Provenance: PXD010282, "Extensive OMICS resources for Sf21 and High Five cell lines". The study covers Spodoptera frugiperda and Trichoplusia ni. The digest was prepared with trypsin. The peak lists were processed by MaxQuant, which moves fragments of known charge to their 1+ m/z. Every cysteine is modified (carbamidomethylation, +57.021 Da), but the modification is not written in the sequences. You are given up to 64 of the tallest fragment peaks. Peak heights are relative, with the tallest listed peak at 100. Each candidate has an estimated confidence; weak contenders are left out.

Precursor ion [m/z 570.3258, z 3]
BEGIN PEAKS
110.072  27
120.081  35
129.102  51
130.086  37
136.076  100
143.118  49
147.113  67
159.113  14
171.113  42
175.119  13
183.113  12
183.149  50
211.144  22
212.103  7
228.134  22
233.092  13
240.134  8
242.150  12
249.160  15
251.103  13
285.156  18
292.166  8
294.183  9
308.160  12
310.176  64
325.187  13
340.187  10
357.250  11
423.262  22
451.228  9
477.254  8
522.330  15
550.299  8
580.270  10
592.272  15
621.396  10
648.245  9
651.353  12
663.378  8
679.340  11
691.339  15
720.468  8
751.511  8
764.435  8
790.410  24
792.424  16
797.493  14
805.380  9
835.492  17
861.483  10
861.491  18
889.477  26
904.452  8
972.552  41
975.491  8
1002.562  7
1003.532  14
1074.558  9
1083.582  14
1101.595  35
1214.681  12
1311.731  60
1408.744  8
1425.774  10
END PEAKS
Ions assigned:
110.072,immonium H
129.102,y1-H2O
130.086,y1-NH3
136.076,immonium Y
143.118,a2
147.113,y1
171.113,b2
183.149,PI-CO internal
211.144,PI internal
212.103,NP internal
228.134,IN internal
285.156,GIN internal
292.166,y2-H2O
310.176,y2
325.187,INP internal
340.187,PIE internal
423.262,y3
451.228,HDVV internal
522.330,y4
592.272,PIEHD internal
621.396,y5
691.339,PIEHDV internal
720.468,y6
835.492,y7
972.552,y8
1083.582,y9-H2O
1101.595,y9
1214.681,y10
1311.731,y11
1408.744,y12-NH3
1425.774,y12
Peptide: LGINPIEHDVVVLYK - near certain
Modifications: none; Elemental formula: C80H129N19O22; Calculated monoisotopic mass: 1707.9560 Da; Error: -0.2 ppm; Bonds covered: 13 of 14; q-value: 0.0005